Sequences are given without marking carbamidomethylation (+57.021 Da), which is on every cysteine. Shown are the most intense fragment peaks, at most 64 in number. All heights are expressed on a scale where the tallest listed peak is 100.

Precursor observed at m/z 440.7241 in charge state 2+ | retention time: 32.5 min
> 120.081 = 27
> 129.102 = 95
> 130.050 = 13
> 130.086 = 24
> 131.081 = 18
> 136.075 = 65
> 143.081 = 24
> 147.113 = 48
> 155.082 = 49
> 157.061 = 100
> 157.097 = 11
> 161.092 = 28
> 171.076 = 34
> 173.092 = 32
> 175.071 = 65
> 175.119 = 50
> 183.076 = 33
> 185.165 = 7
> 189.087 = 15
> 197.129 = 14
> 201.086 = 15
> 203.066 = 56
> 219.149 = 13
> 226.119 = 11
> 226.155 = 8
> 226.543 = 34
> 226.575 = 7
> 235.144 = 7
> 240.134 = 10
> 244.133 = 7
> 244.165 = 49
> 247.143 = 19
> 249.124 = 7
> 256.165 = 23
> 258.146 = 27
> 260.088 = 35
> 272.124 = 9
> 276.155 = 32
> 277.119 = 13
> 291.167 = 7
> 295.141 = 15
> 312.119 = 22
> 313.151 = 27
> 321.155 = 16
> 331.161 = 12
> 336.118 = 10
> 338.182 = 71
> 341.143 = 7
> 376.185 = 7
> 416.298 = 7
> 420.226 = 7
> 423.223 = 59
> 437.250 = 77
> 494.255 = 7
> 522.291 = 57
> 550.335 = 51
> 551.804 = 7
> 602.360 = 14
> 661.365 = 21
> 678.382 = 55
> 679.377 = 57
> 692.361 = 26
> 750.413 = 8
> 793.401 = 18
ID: SDGVVFEK
Confidence in the match: confident, 99%
Could also be: n/a
Calculated monoisotopic mass: 879.4338 Da
Precursor error: -0.2 ppm
Bond coverage: 7 of 7
Organism: Fervidobacterium changbaicum
Observed mass: 879.434 Da
Residues the ladder does not order: none
Interpreted peaks:
ion	m/z
imm F	120.081
y1-H2O+	129.102
y1-NH3+	130.086
y1+	147.113
a2+	175.071
b2+	203.066
internal GVV	256.165
y2-H2O+	258.146
b3+	260.088
internal DGV	272.124
y2+	276.155
b4-H2O+	341.143
internal VFE	376.185
y3+	423.223
y4+	522.291
y6+	678.382
y7+	793.401

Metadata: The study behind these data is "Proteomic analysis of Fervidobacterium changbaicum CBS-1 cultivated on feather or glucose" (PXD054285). This one is from Fervidobacterium changbaicum. Sample details: strain: CBS-1; genome: CP026721. The proteins were cleaved with trypsin. Data acquired on Orbitrap Exploris 480.